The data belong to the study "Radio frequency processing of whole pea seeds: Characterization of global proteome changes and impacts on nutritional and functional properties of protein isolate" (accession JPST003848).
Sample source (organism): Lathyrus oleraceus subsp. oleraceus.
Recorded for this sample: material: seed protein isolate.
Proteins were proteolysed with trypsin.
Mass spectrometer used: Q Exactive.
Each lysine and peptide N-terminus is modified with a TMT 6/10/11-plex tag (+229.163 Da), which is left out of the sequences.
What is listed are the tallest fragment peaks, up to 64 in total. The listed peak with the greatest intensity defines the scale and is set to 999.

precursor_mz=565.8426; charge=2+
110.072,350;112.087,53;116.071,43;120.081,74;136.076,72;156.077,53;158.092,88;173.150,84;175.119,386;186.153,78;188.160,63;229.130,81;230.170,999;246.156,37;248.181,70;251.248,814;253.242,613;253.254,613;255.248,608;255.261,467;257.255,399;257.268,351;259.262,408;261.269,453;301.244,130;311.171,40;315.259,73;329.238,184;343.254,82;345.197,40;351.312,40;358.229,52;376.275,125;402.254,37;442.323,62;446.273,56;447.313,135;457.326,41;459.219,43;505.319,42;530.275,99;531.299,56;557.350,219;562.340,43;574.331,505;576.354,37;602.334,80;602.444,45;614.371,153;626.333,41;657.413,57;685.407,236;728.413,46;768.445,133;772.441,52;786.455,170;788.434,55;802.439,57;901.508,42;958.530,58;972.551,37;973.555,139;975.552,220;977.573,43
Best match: VLDGATVAR, secure, 99%
Chemical formula: C46[13C]4H88N13[15N]O15; Calculated monoisotopic mass: 1129.6658 Da; Mass error: +4.3 ppm; Backbone bonds with an ion: 8 of 8; Protein's organism: Pisum sativum; Neutral mass: 1129.671 Da
Fragment annotation:
  175.119 y1
  246.156 y2
  446.273 y4
  574.331 y6
  802.439 y8
  329.238 b1
  442.323 b2
  557.350 b3
  614.371 b4
  685.407 b5
  786.455 b6
  158.092 y1-NH3
  229.130 y2-NH3
  768.445 b6-H2O
  301.244 a1
  657.413 a5
  112.087 immonium R-NH3
  230.170 whole tag